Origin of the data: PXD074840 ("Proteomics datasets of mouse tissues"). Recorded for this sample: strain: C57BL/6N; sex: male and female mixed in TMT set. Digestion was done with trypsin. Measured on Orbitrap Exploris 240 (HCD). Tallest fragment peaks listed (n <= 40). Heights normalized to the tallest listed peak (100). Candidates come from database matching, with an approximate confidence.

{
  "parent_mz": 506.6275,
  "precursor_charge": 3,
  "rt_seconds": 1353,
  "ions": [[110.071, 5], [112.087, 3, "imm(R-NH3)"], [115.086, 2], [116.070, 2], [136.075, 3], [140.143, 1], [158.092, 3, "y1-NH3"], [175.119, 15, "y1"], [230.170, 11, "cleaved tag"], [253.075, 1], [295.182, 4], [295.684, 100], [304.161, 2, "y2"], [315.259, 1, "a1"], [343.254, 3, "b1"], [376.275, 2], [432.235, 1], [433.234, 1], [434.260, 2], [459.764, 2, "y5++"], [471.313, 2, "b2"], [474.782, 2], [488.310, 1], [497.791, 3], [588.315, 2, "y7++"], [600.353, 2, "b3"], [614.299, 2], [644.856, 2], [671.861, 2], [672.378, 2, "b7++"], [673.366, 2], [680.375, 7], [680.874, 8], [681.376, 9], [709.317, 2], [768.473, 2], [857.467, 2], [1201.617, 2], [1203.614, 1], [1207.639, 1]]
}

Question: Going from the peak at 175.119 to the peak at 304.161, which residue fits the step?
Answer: The residue mass of glutamate (E) is 129.043, which matches the gap of 129.042.

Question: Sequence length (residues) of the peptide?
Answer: Residues: 8.

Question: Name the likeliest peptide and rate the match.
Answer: (tmt)-LQEQEK(tmt)ER
Assignment confidence: 0.99
Not ruled out: none

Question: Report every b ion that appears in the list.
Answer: b1, b2, b3 and b7.